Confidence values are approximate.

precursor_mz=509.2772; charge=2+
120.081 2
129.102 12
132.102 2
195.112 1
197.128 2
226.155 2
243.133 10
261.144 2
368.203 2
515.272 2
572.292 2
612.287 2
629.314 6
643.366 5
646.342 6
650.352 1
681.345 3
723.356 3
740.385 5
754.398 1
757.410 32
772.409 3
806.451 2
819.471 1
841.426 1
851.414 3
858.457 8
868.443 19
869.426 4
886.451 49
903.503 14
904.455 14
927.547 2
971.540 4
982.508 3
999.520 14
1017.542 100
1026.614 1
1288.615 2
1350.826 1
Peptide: NPRFGGKEL [firm]
Calculated mass: 1016.5403 Da; Source protein: DNA replication licensing factor MCM6 (MCM6, Q14566); Residues: 307-315; Taxon: Homo sapiens
Peak identities:
imm F	120.081
y1	132.102
y2-H2O	243.133
y2	261.144
b3	368.203
b4	515.272
b5	572.292
b6-NH3	612.287
b6	629.314
int. PRFGGK	643.366
y6	650.352
b7-NH3	740.385
b7	757.410
y7	806.451
a8	858.457
b8-H2O	868.443
b8-NH3	869.426
b8	886.451
y8	903.503
parent	1017.542

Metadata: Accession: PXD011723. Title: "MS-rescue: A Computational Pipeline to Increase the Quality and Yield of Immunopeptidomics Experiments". This sample is of Homo sapiens origin. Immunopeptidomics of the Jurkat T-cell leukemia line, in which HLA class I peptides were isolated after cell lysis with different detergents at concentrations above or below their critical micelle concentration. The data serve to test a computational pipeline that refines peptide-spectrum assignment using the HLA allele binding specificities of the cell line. These peptides were analyzed without prior protease digestion. Instrument = Orbitrap Fusion Lumos.